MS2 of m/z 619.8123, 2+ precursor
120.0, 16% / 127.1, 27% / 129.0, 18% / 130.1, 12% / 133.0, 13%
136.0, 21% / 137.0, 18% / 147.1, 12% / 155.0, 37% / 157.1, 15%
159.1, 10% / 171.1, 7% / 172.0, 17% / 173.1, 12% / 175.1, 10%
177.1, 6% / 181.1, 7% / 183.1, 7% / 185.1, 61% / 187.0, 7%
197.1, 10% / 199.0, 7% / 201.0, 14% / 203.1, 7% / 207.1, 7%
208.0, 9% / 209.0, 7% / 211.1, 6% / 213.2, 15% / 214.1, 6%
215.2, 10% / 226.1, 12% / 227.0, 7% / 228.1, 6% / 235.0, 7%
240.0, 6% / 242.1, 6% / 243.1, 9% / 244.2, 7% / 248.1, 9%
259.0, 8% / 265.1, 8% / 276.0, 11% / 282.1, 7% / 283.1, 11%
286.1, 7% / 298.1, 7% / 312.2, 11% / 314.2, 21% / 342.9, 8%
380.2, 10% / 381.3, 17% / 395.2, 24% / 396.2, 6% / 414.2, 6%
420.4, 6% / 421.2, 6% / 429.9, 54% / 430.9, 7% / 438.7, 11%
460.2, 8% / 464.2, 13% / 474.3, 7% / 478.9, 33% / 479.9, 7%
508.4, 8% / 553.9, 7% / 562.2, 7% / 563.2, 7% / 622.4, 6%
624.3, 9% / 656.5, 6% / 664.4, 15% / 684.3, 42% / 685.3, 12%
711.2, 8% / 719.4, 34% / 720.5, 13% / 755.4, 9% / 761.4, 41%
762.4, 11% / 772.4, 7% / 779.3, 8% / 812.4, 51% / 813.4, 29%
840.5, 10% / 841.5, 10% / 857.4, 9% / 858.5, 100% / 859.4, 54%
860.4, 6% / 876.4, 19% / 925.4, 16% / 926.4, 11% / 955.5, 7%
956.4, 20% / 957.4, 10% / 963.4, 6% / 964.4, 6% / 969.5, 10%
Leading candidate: GPQPPTVS[Phospho]PIR[Label:13C(6)15N(4)]
Posterior probability: 0.99
Modifications: phosphorylation on S8 and a heavy SILAC label on R11
Mass error: +0.4 ppm
Source protein: 28S rRNA (cytosine(4447)-C(5))-methyltransferase (NOP2, P46087)
Location: 779-789
Protein's organism: Homo sapiens
Order not shown by the fragments: G1-P2, T6-V7
Ions assigned:
m/z 127.1: a2
m/z 155.0: b2
m/z 185.1: y1
m/z 265.1: b3-H2O
m/z 282.1: y5-H3PO4++
m/z 283.1: b3
m/z 298.1: y2
m/z 380.2: b4
m/z 395.2: y3
m/z 396.2: y3 isotope
m/z 429.9: y8-H3PO4++
m/z 460.2: b5-NH3
m/z 464.2: y4-H3PO4
m/z 478.9: y8++
m/z 562.2: y4
m/z 664.4: y6-H3PO4
m/z 761.4: y7-H3PO4
m/z 762.4: y6
m/z 858.5: y8-H3PO4
m/z 859.4: y7
m/z 860.4: y7 isotope
m/z 956.4: y8
m/z 957.4: y8 isotope

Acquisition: Source species: Homo sapiens. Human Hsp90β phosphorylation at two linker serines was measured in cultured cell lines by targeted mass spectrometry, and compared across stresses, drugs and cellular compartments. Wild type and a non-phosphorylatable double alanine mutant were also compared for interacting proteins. Analysis was carried out on Orbitrap Fusion. Expect fragment mass errors of up to 0.5 m/z.